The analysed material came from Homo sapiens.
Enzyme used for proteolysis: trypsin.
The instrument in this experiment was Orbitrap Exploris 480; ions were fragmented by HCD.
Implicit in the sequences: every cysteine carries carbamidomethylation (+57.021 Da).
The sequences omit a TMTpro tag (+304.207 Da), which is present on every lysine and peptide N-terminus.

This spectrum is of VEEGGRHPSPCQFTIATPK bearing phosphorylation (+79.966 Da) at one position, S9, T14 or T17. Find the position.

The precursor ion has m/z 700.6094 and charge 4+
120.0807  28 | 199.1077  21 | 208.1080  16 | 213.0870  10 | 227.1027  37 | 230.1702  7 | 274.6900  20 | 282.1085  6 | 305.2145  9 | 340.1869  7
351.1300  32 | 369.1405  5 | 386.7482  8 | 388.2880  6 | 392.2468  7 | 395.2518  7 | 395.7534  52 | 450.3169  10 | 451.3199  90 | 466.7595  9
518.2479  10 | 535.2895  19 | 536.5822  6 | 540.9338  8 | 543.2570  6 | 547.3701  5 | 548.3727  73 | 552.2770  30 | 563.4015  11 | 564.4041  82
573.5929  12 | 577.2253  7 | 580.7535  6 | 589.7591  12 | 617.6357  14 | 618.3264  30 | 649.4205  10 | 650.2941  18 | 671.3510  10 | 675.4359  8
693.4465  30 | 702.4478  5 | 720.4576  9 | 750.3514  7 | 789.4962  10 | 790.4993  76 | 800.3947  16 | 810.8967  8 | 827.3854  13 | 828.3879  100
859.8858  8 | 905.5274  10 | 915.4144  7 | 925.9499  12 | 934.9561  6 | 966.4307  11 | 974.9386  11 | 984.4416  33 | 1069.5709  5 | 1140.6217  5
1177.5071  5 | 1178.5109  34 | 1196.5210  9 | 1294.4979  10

S9, not T14, is consistent with b12+++ at 573.5929 and b12++ at 859.8858. On the basis of b12+++ at 573.5929, y3 at 649.4205 and y4 at 720.4576, the site that fits is S9, not T17. The location is S9: VEEGGRHPS[Phospho]PCQFTIATPK.

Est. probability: 99%
What each peak is: 451.3199 y1, 548.3727 y2, 618.3264 b9-H3PO4++, 120.0807 imm. F, 274.6900 y2++, 535.2895 b7++, 925.9499 y13-NH3++, 573.5929 b12+++, 974.9386 b14-H2O++, 649.4205 y3, 305.2145 whole tag, 466.7595 b6++, 720.4576 y4, 810.8967 b12-H3PO4++, 859.8858 b12++, 934.9561 b14-H3PO4++, 702.4478 y4-H2O, 1069.5709 b7